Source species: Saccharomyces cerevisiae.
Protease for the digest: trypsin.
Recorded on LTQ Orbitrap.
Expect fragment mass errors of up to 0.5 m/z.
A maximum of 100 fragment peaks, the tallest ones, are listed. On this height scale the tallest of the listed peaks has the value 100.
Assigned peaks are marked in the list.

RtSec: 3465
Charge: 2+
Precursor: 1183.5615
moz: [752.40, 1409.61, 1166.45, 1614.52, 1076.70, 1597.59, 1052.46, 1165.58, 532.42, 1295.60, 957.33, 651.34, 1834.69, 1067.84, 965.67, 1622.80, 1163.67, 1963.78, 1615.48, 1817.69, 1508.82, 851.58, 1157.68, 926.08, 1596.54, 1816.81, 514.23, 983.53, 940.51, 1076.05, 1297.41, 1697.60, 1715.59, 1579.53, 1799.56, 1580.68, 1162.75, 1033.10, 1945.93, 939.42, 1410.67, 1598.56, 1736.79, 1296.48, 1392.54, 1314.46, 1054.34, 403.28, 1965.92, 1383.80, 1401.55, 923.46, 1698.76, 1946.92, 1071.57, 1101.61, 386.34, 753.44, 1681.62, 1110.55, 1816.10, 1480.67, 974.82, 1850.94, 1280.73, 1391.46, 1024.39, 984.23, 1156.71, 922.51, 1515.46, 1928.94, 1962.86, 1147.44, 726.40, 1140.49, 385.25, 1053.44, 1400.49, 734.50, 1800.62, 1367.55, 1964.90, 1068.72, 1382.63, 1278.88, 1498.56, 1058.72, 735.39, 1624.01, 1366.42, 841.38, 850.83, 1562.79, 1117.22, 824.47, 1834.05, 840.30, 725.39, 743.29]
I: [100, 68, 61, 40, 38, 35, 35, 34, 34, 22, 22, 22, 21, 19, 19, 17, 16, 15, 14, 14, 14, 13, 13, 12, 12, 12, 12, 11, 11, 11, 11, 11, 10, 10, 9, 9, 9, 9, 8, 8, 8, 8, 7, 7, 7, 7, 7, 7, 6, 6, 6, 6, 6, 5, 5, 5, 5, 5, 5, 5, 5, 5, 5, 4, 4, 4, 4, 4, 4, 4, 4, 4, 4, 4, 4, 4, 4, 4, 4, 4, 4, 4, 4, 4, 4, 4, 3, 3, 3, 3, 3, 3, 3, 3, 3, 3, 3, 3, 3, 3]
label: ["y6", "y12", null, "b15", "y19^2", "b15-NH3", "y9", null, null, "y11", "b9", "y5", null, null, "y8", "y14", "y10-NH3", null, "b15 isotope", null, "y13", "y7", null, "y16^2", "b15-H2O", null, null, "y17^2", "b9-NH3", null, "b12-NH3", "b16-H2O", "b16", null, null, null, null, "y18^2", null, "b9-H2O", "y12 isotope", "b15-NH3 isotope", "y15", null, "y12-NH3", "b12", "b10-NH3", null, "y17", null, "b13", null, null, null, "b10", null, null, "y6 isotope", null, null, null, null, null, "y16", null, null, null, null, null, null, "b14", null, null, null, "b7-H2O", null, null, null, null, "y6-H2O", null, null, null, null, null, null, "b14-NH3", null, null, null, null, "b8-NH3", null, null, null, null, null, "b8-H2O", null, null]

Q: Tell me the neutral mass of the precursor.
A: From (m/z − 1.00728) × 2 we get 2365.108 Da.

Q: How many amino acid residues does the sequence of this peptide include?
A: The peptide has 21 residues.

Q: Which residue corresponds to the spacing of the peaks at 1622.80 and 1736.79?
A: Observed 113.99, residue mass 114.04, matched to asparagine (N).

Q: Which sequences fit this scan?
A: DVSVDNNNVNDQSNVTLEQQK[Label:13C(6)] 0.99

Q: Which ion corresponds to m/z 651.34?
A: The peak at m/z 651.34 is the ion y5, which here means the last 5 residues (LEQQK), charge 1+.

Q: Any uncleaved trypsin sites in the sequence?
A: No.

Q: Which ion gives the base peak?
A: At m/z 752.40: y6, corresponding to the last 6 residues (TLEQQK), charge 1+.

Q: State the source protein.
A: General negative regulator of transcription subunit 3 (NOT3, P06102), residues 796 to 816.